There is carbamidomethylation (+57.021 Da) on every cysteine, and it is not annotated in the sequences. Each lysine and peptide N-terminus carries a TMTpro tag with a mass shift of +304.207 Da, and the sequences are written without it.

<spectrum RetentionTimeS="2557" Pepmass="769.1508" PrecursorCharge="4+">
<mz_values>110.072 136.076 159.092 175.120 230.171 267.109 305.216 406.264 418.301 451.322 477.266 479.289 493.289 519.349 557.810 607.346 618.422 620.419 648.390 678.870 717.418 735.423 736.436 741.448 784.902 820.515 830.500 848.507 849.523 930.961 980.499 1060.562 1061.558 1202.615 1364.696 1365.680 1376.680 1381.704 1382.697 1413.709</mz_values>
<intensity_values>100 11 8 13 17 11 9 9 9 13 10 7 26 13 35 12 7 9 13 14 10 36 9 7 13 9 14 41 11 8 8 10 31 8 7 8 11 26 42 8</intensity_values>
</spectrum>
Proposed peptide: LTESLHEVYEPDWYGREDVK
Confidence: almost certain
Molecular formula: C127[13C]14H211N29[15N]4O43 | Theoretical neutral mass: 3072.5690 Da | Observed mass: 3072.574 Da
Fragment ions:
451.32 → y1
678.87 → y8²⁺
784.90 → y10²⁺
930.96 → y12²⁺
980.50 → y13²⁺
418.30 → b1
519.35 → b2
648.39 → b3
735.42 → b4
848.51 → b5
493.29 → b6²⁺
557.81 → b7²⁺
607.35 → b8²⁺
717.42 → b4-H2O
830.50 → b5-H2O
820.52 → a5
267.11 → internal HE
110.07 → imm. H
136.08 → imm. Y
159.09 → imm. W
305.22 → cleaved tag

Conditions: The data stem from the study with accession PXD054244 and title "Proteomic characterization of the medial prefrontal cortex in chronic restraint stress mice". The sample originates from Mus musculus. Recorded for this sample: material: medial prefrontal cortex. Peptides were generated by digestion with trypsin. Acquisition instrument: Orbitrap Fusion Lumos.